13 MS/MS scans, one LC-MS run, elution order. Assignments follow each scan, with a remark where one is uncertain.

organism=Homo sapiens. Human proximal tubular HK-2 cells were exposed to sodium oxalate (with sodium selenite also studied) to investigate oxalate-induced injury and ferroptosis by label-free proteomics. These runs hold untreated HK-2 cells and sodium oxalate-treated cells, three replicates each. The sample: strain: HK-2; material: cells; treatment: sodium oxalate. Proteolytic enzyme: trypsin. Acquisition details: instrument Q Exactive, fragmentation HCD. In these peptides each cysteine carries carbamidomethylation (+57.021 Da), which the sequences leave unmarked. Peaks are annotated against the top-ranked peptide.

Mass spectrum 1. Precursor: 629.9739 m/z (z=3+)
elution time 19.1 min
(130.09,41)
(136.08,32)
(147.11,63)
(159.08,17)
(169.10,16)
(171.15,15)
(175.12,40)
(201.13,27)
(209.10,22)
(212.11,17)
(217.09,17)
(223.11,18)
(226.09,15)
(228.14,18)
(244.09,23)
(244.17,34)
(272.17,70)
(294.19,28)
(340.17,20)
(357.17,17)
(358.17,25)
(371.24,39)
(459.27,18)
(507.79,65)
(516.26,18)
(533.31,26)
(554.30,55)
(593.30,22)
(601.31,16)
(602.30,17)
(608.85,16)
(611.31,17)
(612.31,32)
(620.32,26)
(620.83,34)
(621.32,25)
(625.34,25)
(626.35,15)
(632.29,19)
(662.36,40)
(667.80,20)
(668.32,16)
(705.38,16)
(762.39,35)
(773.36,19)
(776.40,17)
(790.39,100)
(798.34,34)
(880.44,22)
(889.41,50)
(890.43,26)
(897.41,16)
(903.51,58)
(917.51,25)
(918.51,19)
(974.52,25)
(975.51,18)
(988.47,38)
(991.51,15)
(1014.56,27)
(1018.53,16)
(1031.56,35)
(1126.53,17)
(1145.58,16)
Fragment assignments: y1-NH3 130.09 | immonium Y 136.08 | y1 147.11 | b3-H2O 244.09 | y4 554.30 | y11-H2O²⁺ 620.83 | y11-NH3²⁺ 621.32 | y5 625.34 | b12²⁺ 632.29 | b13²⁺ 667.80 | y6 762.39 | b9 897.41 | y8 991.51
Best match: SSSCHAPAVTQHAPYFK [probable, 85%]
Modifications: only the fixed ones | Neutral mass: 1886.900 Da | Cleavage: one end was not made by the enzyme | Residues the ladder does not order: S1-V9, T10-Q11, P14-F16

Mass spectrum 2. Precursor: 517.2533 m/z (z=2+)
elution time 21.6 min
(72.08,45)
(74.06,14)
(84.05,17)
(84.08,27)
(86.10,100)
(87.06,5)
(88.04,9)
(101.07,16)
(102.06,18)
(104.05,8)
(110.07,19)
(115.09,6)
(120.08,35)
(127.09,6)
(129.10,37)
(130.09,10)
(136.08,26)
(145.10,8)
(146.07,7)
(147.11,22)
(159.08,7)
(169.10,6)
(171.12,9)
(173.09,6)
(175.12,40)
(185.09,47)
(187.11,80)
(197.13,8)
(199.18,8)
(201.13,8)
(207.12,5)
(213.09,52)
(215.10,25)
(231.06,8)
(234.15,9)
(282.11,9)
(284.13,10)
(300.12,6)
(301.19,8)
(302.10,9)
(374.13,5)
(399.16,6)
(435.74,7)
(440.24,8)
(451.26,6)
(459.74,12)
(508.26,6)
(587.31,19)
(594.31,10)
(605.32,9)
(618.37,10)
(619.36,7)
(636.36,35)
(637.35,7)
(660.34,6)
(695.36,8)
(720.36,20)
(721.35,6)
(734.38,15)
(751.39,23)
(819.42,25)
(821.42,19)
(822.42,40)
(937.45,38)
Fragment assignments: immonium Q-NH3 84.05 | a1 88.04 | immonium Q 101.07 | immonium H 110.07 | immonium F 120.08 | y1 175.12 | a2 185.09 | b2 213.09 | b3-H2O 282.11 | b3 300.12 | y3 440.24 | y7²⁺ 459.74 | y4 587.31 | y5 734.38 | y6 821.42
Best match: DPSFFQHR [confident, 98%]
Modifications: none | Neutral mass: 1032.492 Da | Cleavage: one end was not made by the enzyme | Residues the ladder does not order: Q6-H7

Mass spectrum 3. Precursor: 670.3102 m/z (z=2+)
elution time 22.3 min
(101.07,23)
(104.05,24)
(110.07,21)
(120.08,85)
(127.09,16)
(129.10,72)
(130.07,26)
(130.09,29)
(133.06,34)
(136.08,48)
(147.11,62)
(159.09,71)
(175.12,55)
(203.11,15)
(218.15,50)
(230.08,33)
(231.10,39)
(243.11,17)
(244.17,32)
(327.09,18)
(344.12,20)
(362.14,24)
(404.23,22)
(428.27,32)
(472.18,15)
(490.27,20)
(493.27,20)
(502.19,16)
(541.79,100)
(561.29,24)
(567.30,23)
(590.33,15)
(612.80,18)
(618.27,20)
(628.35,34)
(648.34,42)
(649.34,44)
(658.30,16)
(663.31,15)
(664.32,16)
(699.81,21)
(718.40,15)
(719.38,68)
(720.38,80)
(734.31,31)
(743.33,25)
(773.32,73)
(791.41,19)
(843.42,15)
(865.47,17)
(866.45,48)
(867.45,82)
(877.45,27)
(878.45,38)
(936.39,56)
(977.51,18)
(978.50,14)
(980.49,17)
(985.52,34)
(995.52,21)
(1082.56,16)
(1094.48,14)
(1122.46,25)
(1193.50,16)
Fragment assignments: y1-H2O 129.10 | y1-NH3 130.09 | immonium Y 136.08 | y1 147.11 | immonium W 159.09 | y2 218.15 | y3 404.23 | b4 502.19 | y4 567.30 | y10²⁺ 612.80 | y5-H2O 664.32 | b7 773.32 | b8 936.39 | b9 1122.46 | b10 1193.50
Best match: DRDDGVDYWAK [confident, 99%]
Modifications: none | Neutral mass: 1338.606 Da | Cleavage: one end was not made by the enzyme | Residues the ladder does not order: R2-D4, G5-D7

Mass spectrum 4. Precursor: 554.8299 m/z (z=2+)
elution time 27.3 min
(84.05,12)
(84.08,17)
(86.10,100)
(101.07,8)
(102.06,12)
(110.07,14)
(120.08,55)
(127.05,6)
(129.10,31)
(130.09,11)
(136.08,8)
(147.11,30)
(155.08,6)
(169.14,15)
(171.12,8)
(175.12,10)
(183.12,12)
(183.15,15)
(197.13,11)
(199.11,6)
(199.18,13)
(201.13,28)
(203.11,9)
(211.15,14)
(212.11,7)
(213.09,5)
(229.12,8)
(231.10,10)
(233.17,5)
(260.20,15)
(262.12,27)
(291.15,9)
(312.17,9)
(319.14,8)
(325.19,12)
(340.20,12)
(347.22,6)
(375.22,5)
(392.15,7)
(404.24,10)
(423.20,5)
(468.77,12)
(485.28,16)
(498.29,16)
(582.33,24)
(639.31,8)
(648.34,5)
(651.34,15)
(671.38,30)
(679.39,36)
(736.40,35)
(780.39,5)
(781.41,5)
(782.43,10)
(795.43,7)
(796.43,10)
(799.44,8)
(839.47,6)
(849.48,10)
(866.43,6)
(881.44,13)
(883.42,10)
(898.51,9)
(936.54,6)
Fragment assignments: immonium E-H2O 84.05 | immonium K-NH3 84.08 | immonium L/I 86.10 | immonium Q 101.07 | immonium E 102.06 | y1-H2O 129.10 | y1-NH3 130.09 | y1 147.11 | a2 183.15 | b2 211.15 | y2 260.20 | PVQ internal 325.19 | y9²⁺ 498.29 | y6 671.38 | y7 799.44 | y8 898.51
Best match: LPVQPENALK [confident, 99%]
Modifications: none | Neutral mass: 1107.645 Da | Cleavage: one end was not made by the enzyme | Residues the ladder does not order: P5-A8

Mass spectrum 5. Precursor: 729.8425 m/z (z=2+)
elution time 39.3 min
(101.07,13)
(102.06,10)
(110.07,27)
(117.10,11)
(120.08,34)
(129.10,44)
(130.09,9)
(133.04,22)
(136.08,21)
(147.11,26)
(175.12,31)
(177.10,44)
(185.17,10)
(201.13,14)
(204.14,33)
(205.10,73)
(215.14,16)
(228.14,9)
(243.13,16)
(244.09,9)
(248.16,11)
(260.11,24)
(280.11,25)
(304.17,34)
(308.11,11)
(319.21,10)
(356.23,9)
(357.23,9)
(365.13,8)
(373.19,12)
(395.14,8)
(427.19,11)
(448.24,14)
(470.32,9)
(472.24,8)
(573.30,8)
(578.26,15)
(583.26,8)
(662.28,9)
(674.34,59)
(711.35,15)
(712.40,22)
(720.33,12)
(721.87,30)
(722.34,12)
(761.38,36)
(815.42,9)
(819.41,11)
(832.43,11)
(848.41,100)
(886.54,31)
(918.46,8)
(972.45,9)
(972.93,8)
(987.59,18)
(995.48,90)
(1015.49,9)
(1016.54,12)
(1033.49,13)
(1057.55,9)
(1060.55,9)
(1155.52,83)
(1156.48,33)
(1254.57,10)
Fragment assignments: immonium E 102.06 | immonium F 120.08 | y1-H2O 129.10 | y1-NH3 130.09 | immonium C(cam) 133.04 | y1 147.11 | a2 177.10 | b2 205.10 | y2 248.16 | VC internal 260.11 | CF-CO internal 280.11 | b3 304.17 | CF internal 308.11 | y3 319.21 | CFS internal 395.14 | y4 448.24 | y10²⁺ 578.26 | y6 674.34 | y7 761.38 | y8 848.41 | y9 995.48 | y10 1155.52 | y11 1254.57
Best match: GFVCFSSPEEATK [confident, 99%]
Modifications: only the fixed ones | Neutral mass: 1457.670 Da | Cleavage: one end was not made by the enzyme | Residues the ladder does not order: G1-F2, P8-E9

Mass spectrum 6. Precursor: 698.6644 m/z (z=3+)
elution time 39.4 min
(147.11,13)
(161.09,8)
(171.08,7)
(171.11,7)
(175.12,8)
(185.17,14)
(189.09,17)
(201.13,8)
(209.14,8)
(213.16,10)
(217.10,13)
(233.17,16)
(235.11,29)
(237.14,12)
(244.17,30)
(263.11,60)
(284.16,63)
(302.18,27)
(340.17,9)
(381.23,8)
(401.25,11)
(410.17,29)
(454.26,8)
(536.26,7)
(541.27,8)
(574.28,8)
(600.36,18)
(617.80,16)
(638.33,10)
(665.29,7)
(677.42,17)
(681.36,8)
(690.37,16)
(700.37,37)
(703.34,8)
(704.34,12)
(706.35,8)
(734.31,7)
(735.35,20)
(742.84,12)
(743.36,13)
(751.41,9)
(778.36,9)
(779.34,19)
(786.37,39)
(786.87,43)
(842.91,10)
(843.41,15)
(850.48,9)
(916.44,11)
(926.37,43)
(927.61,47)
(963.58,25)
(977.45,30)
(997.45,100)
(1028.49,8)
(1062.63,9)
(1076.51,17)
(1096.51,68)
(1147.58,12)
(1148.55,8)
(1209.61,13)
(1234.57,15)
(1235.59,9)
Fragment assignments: y1 147.11 | a2 235.11 | y2 244.17 | b2 263.11 | y3 381.23 | b3 410.17 | y4 541.27 | y10²⁺ 574.28 | y11²⁺ 617.80 | y6 735.35 | y13²⁺ 742.84 | y14²⁺ 786.37 | y14²⁺ 13C 786.87 | y15²⁺ 842.91 | y15²⁺ 13C 843.41 | y16²⁺ 916.44 | y8 977.45 | y9 1076.51
Best match: FDFLSSYSAVNQGHCHPK [confident, 99%]
Modifications: only the fixed ones | Neutral mass: 2092.971 Da | Cleavage: one end was not made by the enzyme | Residues the ladder does not order: F1-D2, S6-Y7, N11-Q12, G13-H14

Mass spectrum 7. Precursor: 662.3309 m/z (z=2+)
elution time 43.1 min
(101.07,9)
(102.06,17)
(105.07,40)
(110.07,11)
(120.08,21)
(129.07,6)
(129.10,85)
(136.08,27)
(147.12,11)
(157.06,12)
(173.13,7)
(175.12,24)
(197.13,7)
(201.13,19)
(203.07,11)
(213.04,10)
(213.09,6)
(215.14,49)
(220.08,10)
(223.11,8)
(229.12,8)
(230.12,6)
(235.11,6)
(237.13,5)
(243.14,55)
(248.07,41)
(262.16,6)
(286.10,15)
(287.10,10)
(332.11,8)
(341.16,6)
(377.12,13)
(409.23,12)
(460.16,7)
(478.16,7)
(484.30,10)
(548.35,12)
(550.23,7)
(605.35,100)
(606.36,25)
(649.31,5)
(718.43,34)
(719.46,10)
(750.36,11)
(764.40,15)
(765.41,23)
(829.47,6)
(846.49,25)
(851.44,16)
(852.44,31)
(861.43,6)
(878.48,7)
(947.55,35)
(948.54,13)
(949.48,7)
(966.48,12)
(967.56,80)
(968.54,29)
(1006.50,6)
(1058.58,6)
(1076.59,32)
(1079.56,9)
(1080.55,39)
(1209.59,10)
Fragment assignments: immonium Q 101.07 | immonium E 102.06 | immonium F 120.08 | y1 175.12 | a2 220.08 | b2 248.07 | b3 377.12 | y3 409.23 | b4-H2O 460.16 | y5 605.35 | y6 718.43 | y7-NH3 829.47 | y7 846.49 | y8 947.55 | y9-H2O 1058.58 | y9 1076.59
Best match: SCETQLPVSFR [confident, 99%]
Modifications: only the fixed ones | Neutral mass: 1322.647 Da | Cleavage: one end was not made by the enzyme | Residues the ladder does not order: S1-C2, P7-V8, S9-F10

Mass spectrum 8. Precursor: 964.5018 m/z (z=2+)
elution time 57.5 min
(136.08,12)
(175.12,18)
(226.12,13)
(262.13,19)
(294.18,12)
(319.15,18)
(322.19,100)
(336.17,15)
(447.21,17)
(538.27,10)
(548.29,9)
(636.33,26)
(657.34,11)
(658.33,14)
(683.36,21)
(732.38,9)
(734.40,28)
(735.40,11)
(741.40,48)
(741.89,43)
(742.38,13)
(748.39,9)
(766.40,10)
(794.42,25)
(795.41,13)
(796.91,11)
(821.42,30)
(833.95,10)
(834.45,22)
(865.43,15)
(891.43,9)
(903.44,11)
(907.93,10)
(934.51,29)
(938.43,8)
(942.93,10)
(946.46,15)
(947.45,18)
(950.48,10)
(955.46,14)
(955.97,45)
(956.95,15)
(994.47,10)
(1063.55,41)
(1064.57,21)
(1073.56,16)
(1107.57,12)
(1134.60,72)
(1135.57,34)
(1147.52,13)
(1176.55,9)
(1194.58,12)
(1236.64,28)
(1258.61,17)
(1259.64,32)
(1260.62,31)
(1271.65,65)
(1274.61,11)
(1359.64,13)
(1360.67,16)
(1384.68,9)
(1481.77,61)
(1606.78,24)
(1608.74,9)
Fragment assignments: y1 175.12 | QP internal 226.12 | b3 319.15 | y2 322.19 | b4 447.21 | y4 538.27 | PIHAE internal 548.29 | y11²⁺ 636.33 | b6 657.34 | y13-H2O²⁺ 732.38 | y13²⁺ 741.40 | b7 794.42 | y14-NH3²⁺ 796.91 | y7 821.42 | y15²⁺ 833.95 | b8 865.43 | y8 934.51 | parent-NH3²⁺ 955.97 | b9 994.47 | y9 1063.55 | b10 1107.57 | y10 1134.60 | b11 1194.58 | y11 1271.65 | b12-NH3 1274.61 | y13 1481.77 | b15 1606.78
Best match: FNGQPIHAELSPVTDFR [confident, 99%]
Modifications: none | Neutral mass: 1926.989 Da | Cleavage: one end was not made by the enzyme | Residues the ladder does not order: F1-N2, P5-I6, P12-V13, T14-D15

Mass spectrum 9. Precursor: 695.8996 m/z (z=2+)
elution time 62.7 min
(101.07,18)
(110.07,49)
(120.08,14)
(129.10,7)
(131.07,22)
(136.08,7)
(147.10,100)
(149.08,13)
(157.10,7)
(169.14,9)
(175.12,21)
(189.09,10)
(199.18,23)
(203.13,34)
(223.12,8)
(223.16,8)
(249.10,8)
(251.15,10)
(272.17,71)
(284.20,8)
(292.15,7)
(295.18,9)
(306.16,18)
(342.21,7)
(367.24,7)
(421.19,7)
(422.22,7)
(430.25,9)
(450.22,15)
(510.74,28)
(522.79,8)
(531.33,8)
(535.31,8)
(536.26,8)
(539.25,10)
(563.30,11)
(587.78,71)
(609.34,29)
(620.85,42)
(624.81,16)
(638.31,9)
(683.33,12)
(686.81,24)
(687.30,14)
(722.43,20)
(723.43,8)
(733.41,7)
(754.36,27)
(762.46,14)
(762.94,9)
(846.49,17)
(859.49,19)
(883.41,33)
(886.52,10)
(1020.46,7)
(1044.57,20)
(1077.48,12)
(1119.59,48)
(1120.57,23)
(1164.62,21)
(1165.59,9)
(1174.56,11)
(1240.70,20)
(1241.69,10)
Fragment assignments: immonium Q 101.07 | immonium Y 136.08 | y1 175.12 | a2 199.18 | b3 342.21 | y5 531.33 | y8 886.52 | b9 1044.57 | y10 1164.62
Best match: LIDYNQLALTAR [likely, 70%]
Neutral mass: 1389.785 Da

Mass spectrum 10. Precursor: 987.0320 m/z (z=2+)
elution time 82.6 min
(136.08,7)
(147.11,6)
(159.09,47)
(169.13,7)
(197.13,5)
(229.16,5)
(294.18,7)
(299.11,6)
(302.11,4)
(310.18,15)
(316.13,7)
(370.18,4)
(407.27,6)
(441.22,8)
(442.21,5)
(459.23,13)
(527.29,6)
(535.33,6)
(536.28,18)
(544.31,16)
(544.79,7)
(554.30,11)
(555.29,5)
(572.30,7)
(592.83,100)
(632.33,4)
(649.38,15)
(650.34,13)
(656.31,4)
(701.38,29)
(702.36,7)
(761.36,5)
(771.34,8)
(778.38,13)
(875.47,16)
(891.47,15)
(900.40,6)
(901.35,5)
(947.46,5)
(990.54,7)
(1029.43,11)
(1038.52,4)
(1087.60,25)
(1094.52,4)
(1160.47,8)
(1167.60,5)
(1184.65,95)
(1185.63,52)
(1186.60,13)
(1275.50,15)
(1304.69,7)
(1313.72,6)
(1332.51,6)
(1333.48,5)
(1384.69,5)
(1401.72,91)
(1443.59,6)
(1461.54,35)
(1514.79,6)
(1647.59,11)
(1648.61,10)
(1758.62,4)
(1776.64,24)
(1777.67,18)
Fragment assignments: immonium Y 136.08 | b4-H2O 370.18 | b5-H2O 441.22 | b5 459.23 | a6 544.31 | b6 572.30 | y12²⁺ 701.38 | y8 947.46 | y11 1304.69 | y12-NH3 1384.69 | y12 1401.72 | y13 1514.79
Best match: TGTQALPPLFSLGYHQSR [possible, 60%]
Neutral mass: 1972.049 Da

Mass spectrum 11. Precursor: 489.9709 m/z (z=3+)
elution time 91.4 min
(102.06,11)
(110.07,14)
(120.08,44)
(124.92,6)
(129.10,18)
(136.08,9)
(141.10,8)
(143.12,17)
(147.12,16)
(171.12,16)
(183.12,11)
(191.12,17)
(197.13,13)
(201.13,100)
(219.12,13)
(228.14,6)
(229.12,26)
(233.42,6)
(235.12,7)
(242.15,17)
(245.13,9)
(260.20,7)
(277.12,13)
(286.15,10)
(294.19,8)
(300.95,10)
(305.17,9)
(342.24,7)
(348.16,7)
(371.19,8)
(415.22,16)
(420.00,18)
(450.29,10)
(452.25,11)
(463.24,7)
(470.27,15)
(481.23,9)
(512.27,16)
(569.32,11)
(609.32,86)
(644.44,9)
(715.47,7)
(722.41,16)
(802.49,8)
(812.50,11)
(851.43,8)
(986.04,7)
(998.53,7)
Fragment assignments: y1 147.12 | b2 242.15 | y2 260.20 | b3 371.19 | y9²⁺ 450.29 | b4-H2O 452.25 | b4 470.27 | y6 644.44 | y7 715.47 | y8 802.49
Best match: QIEVVPSASALIIK [probable, 90%]
Modifications: none | Neutral mass: 1466.891 Da | Cleavage: one end was not made by the enzyme | Residues the ladder does not order: Q1-I2, S9-I12

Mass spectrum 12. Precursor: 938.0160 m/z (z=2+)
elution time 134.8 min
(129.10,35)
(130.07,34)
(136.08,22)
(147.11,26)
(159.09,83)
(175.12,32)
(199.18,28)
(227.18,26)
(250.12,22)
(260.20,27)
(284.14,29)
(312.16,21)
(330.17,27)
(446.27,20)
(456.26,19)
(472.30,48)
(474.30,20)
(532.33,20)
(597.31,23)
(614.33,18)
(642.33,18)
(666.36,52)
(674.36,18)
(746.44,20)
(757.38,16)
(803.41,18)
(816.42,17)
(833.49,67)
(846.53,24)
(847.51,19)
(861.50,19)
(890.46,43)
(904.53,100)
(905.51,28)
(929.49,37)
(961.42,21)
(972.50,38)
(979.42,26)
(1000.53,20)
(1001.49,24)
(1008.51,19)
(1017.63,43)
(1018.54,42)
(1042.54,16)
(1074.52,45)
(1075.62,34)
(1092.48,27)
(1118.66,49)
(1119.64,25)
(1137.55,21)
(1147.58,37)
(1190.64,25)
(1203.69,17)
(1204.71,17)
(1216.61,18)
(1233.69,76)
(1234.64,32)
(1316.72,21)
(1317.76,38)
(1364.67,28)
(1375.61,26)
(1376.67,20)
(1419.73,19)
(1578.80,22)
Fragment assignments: immonium W 159.09 | y1 175.12 | a2 199.18 | b2 227.18 | DTL-H2O internal 312.16 | DTL internal 330.17 | y4 532.33 | b5 642.33 | y6 746.44 | y14-NH3²⁺ 816.42 | y7 833.49 | y8 904.53 | parent-NH3²⁺ 929.49 | y9 1017.63 | b9 1042.54 | y10 1118.66 | y11 1233.69
Best match: LLDNWDTLASTLSK(carb)VR [probable, 90%]
Modifications: carbamylation on K14 | Neutral mass: 1874.017 Da | Residues the ladder does not order: D3-W5, T11-L12, S13-V15

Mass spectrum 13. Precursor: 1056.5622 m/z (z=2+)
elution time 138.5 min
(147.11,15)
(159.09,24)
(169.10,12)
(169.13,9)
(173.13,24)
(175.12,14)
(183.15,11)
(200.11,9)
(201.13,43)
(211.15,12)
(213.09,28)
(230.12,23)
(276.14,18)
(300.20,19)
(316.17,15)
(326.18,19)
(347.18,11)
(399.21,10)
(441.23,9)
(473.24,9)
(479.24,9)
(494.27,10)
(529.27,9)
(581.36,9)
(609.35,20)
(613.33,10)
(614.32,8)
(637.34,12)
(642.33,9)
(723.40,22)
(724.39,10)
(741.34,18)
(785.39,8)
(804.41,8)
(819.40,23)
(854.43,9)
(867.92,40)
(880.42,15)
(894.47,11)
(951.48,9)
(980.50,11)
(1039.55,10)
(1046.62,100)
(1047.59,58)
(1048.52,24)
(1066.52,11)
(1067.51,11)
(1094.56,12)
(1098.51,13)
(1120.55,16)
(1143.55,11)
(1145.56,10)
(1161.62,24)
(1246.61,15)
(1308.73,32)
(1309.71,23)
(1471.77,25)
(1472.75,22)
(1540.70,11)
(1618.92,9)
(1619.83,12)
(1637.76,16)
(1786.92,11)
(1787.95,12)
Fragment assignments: y1 175.12 | b2 213.09 | PAF internal 316.17 | b3 326.18 | y3 399.21 | b5 494.27 | y5 609.35 | y6 723.40 | b7 804.41 | b8 951.48 | y9 1046.62 | b9 1066.52 | y10 1161.62 | y11 1308.73 | y12 1471.77 | y15 1786.92
Best match: PDLPAFYFDPLINPISHR [confident, 99%]
Modifications: none | Neutral mass: 2111.110 Da | Cleavage: one end was not made by the enzyme | Residues the ladder does not order: P1-D2, P4-A5, P10-I12, P14-I15, S16-H17